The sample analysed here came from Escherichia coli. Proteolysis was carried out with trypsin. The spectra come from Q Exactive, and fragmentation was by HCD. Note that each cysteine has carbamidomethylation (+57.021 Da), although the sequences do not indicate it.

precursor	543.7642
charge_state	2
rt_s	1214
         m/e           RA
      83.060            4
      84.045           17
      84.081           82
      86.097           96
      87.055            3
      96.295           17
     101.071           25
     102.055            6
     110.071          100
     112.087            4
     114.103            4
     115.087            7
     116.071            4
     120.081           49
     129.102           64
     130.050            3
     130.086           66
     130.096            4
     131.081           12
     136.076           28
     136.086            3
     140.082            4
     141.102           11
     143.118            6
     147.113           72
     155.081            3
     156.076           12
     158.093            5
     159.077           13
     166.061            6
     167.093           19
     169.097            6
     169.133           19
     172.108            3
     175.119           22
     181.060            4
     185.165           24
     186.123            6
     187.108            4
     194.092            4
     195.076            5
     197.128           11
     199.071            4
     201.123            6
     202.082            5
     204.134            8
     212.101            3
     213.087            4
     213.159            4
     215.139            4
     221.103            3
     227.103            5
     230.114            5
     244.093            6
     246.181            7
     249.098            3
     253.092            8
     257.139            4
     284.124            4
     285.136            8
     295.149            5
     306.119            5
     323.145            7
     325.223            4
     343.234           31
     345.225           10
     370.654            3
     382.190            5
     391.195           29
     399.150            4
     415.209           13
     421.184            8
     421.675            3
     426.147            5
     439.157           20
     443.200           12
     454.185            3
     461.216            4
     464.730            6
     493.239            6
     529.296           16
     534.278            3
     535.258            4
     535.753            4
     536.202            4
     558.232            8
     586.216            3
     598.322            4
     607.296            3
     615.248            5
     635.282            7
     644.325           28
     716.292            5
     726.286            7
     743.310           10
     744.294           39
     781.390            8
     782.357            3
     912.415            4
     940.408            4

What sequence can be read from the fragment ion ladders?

Given a precursor m/z of 543.7642 and a charge of 2+, the neutral mass equals 1085.514 Da.

From a start of water plus a proton (19.018), the y ions read from the C-terminal end:
y1 147.113: +128.095 = K
y2 246.181: +99.068 = V
y3 343.234: +97.053 = P
y? 529.296: +186.062 = possibly W, or A + D, or E + G (order not shown)
y? 644.325: +115.029 = possibly D
y? 781.390: +137.065 = H
From the final y ion to the full peptide (MH+): 305.13 = a gap, left open

In the b series, reading runs from the N-terminus and begins at a proton (1.007):
b2 159.077: +158.070 = possibly A + S, or G + T (order not shown)
b4 443.200: +284.123 = possibly F + H (order not shown)
b5 558.232: +115.032 = possibly D
b6 615.248: +57.016 = G
b7 744.294: +129.046 = E
b9 940.408: +196.114 = possibly P + V (order not shown)
Subtract the last b ion from the whole peptide (MH+, less water): 128.10 = K

Across the two ladders, b 159.077 to the complement of y 781.390: 147.06 = F

From these steps alone: <gap 158.070>FH<gap 115.032>GEPVK.

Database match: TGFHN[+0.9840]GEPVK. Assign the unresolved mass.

- TG: calculated 158.069, observed 158.070
- N[+0.9840]: calculated 115.027, observed 115.032
Its calculated mass is 1085.514 Da, and the precursor gives 1085.514.

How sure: 99%
Explained peaks:
147.113,y1
246.181,y2
343.234,y3
529.296,y5
644.325,y6
781.390,y7
391.195,y7++
464.730,y8++
493.239,y9++
159.077,b2
443.200,b4
558.232,b5
615.248,b6
744.294,b7
940.408,b9
129.102,y1-H2O
130.086,y1-NH3
325.223,y3-H2O
382.190,y7-H2O++
726.286,b7-H2O
131.081,a2
415.209,a4
912.415,a9
535.258,p-NH3++
169.133,internal-PV-CO
197.128,internal-PV
227.103,internal-EP
253.092,internal-HN[+0.9840]
257.139,internal-FH-CO
284.124,internal-GEP
285.136,internal-FH
399.150,internal-N[+0.9840]GEP
439.157,internal-HN[+0.9840]GE
84.045,Imm-E-H2O
84.081,Imm-K-NH3
102.055,Imm-E
110.071,Imm-H
120.081,Imm-F